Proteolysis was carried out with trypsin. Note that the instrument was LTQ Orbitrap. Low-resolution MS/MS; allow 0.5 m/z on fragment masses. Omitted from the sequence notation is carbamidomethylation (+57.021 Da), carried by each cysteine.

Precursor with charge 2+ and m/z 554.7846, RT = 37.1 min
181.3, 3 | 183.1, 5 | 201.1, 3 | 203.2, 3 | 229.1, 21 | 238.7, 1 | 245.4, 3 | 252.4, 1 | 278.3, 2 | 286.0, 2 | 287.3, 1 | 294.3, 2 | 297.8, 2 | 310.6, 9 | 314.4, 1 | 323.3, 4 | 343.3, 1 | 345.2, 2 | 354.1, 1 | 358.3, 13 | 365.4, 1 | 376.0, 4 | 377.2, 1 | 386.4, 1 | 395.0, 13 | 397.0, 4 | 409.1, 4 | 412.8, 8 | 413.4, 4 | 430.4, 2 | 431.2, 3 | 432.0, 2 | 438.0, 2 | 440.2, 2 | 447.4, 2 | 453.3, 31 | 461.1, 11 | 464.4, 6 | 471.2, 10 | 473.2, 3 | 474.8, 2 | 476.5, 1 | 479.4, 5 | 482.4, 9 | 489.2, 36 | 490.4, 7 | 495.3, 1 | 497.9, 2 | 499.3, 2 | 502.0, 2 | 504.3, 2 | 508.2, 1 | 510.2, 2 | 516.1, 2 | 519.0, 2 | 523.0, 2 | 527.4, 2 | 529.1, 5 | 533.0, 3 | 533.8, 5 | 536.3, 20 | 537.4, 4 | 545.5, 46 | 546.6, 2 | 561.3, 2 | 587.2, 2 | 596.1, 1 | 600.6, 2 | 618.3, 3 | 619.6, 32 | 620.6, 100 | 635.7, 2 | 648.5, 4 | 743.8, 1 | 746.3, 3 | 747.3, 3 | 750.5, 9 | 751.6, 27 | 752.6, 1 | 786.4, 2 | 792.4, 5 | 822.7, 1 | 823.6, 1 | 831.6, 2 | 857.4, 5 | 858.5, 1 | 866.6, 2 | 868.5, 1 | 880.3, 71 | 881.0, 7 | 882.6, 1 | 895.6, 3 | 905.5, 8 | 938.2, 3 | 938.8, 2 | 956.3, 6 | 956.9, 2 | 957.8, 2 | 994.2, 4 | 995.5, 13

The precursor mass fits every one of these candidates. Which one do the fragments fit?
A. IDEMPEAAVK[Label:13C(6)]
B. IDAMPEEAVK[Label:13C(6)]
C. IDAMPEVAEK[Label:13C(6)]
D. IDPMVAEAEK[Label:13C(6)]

The answer is IDEMPEAAVK[Label:13C(6)], option A. The counts of b and y ions that match are 16 for A, 10 for B, 6 for C and 6 for D.

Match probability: 0.99
Peaks accounted for: a2 = 201.1; b2 = 229.1; y6^2 = 310.6; y3 = 323.3; b3 = 358.3; a4 = 461.1; b4-18 = 471.2; b4 = 489.2; b4 M+1 = 490.4; precursor-18^2 = 545.5; y6 = 620.6; y7 = 751.6; y7 M+1 = 752.6; b7 = 786.4; b8 = 857.4; b8 M+1 = 858.5; y8 = 880.3; y9 = 995.5